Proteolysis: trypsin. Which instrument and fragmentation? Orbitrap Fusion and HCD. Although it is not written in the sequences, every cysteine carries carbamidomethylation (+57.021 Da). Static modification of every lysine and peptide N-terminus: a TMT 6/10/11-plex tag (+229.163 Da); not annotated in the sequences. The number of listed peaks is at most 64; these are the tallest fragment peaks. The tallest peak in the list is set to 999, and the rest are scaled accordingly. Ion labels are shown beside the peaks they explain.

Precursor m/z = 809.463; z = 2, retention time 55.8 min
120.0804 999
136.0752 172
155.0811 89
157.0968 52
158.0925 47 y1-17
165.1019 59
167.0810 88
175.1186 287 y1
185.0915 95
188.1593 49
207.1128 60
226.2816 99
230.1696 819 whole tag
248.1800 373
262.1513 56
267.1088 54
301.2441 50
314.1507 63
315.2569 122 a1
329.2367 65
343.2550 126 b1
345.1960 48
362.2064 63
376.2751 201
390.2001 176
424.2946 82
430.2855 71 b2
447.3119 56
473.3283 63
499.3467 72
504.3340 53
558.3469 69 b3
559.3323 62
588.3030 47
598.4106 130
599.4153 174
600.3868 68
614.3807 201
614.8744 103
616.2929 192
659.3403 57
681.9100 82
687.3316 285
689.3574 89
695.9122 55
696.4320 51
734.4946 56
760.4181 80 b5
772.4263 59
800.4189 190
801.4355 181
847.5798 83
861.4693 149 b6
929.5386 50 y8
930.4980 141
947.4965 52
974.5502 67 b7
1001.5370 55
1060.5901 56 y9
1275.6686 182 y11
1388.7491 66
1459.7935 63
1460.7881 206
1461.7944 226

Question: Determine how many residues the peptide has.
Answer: Number of residues: 12.

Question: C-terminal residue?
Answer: The residue is arginine (R).

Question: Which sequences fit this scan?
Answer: LSQMATILNLER
Confidence: 99%

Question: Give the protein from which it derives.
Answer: Conserved oligomeric Golgi complex subunit 4 (COG4, Q9H9E3), residues 730 to 741.

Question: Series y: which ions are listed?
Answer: y1, y8, y9 and y11.

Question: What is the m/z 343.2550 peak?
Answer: m/z 343.2550: b1, the first residue (L), charge 1+.

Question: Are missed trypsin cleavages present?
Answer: None were missed.